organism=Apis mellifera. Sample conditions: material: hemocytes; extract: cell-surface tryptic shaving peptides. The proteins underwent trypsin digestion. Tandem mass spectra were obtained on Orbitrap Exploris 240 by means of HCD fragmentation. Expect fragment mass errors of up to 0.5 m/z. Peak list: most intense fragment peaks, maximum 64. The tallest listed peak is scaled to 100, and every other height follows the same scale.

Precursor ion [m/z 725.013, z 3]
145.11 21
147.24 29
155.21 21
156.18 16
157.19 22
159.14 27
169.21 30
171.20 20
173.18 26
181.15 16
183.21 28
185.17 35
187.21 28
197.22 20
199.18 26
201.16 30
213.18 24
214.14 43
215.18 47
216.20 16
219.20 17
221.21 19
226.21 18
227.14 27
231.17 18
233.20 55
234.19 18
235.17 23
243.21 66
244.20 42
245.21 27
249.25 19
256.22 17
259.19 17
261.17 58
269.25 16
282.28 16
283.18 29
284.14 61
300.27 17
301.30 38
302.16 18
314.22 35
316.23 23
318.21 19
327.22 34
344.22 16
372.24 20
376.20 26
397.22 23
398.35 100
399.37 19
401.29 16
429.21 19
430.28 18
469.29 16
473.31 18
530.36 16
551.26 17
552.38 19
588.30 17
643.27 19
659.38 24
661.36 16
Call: SGSSGGMMGHPGFVEIMIPGPK (70%) / none of these (30%)
Neutral mass: 2172.017 Da
Annotation: y1+ +K at 147.24, y3+ +GP at 301.30, y4+ +P at 398.35, b2+ +SG at 145.11, b5+ +SSG at 376.20, y2-H2O+ at 226.21, b3-H2O+ at 214.14, y4+ M+1 at 399.37